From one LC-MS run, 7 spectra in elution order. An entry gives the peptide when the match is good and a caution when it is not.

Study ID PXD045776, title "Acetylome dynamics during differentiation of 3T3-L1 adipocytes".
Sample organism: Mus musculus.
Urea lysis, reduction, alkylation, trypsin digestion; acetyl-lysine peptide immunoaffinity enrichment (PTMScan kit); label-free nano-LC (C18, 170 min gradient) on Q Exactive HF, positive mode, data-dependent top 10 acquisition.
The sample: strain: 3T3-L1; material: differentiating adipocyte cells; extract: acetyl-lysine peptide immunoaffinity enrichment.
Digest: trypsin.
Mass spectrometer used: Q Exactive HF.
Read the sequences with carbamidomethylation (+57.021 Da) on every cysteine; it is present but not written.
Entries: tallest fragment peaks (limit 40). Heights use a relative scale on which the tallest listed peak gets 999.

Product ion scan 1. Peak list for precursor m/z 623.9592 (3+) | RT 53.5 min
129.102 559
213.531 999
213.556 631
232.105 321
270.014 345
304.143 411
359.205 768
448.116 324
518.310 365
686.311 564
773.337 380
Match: SGKYDLDFK(ac)SPDDPSR at M+1 (40%); or SGK(ac)YDLDFKSPDDPSR at M+1 (20%)
Ions assigned for the leading candidate: y3 (359.21), y6 (686.31), y7 (773.34)

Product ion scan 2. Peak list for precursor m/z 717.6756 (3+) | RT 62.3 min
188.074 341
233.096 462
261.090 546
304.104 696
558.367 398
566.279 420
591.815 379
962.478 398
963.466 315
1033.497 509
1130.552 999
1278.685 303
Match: MEEFKDQLPADECNK(prop)LK (40%)
Ions assigned: a2 (233.10), b2 (261.09), y4 (558.37), y7 (962.48), y8 (1033.50), y9 (1130.55)

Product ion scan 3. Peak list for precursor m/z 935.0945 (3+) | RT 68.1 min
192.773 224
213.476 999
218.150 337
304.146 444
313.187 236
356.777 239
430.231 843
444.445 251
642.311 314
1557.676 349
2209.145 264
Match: IDDPTDSKPEDWDK(ac)PEHIPDPDAK at M+1 (35%); or IDDPTDSK(ac)PEDWDKPEHIPDPDAK at M+1 (25%)
Ions assigned for the leading candidate: y2 (218.15), internal SKP (313.19), y4 (430.23), y6 (642.31)

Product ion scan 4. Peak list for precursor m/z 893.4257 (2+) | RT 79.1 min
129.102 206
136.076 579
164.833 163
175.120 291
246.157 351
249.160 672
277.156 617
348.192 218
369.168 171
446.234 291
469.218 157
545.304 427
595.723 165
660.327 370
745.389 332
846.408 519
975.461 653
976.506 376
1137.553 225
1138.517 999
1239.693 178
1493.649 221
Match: YLAEK(ac)YEWDVAEAR at M+1 (90%)
Bond coverage: 10 of 13
Ions assigned: imm(Y) (136.08), y1 (175.12), y2 (246.16), a2 (249.16), b2 (277.16), b3 (348.19), y4 (446.23), y5 (545.30), y6 (660.33), y7 (846.41), y8 (975.46), y9 (1138.52)

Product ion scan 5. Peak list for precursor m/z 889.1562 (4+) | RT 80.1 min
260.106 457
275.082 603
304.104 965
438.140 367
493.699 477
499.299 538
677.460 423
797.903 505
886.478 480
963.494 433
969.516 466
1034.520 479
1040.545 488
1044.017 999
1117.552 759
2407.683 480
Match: QMDETSFTMTFFGQGYSHGTCVEK(ac)NKPNIR at M+1 (35%); or QMDETSFTMTFFGQGYSHGTCVEKNK(ac)PNIR at M+1 (25%)
Ions assigned for the leading candidate: b2 (260.11), y4 (499.30), y13++ (797.90), y18++ (1044.02), y19++ (1117.55)

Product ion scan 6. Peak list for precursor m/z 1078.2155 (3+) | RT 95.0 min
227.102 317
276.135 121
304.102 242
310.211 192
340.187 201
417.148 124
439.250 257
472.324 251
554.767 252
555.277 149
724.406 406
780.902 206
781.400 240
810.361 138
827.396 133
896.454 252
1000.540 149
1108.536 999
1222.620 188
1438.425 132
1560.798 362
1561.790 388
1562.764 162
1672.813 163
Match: YASICQQNGIVPIVEPEILPDGDHDLK(prop)R (40%)
Ions assigned: internal EP (227.10), internal IVP (310.21), internal PEI (340.19), internal PIVE (439.25), y3 (472.32), y9++ (554.77), y5 (724.41), y13++ (780.90), y13++ iso1 (781.40), y7 (896.45), y9 (1108.54), y13 (1560.80), y13 iso1 (1561.79), b15 (1672.81)

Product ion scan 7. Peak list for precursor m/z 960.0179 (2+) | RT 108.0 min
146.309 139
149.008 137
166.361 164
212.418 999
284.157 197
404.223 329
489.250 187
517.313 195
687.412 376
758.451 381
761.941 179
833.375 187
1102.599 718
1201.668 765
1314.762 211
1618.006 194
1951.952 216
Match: STLTDSLVCK(prop)AGIIASAR (40%)
Ions assigned: b3-H2O (284.16), y4 (404.22), y5 (517.31), y7 (687.41), y8 (758.45), y10 (1102.60), y11 (1201.67), y12 (1314.76)